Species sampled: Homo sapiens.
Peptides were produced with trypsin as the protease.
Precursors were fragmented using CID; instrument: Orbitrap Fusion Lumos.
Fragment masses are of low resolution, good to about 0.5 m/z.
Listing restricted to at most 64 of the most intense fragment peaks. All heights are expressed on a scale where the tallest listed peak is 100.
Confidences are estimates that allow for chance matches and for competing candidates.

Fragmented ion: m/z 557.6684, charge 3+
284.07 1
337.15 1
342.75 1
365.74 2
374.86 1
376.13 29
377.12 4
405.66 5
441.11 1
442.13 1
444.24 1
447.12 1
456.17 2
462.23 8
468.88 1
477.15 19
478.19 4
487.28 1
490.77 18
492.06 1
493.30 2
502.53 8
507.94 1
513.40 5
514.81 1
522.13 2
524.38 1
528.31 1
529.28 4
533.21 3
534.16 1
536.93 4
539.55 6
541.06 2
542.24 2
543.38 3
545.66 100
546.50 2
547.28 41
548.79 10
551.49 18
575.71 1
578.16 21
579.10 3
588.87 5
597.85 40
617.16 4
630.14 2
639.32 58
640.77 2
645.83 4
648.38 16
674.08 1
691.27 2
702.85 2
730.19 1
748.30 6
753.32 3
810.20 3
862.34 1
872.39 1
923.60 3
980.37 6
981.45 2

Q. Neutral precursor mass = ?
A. 1669.983 Da, where the mass equals 3 times (m/z − 1.00728).

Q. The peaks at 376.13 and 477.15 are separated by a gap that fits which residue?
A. Between the peaks lies a gap of 101.02, matching threonine (T), for which the residue mass is 101.05.

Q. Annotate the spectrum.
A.
ion	m/z
y1	376.13
y1 M+1	377.12
b5(2+)	405.66
b6(2+)	462.23
y2	477.15
y2 M+1	478.19
b7(2+)	490.77
b8(2+)	547.28
precursor-18(3+)	551.49
y3	578.16
y3 M+1	579.10
b9-18(2+)	588.87
b9(2+)	597.85
b10-18(2+)	639.32
b10(2+)	648.38
y5	748.30
b5	810.20
b7	980.37
b7 M+1	981.45

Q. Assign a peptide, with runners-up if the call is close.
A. (+229.16)-SFFQALGITTK(+229.16) (very high, 99%)

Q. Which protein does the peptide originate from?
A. Putative ribosomal protein uL10-like (RPLP0P6, Q8NHW5), residues 136 to 146 (other genes whose proteins hold it: 1).

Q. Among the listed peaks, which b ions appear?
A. b5, b6, b7, b8, b9 and b10.

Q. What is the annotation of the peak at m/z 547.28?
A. m/z 547.28 is identified as b8(2+), representing the first 8 residues (SFFQALGI), charge 2+.

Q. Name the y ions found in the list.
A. y1, y2, y3 and y5.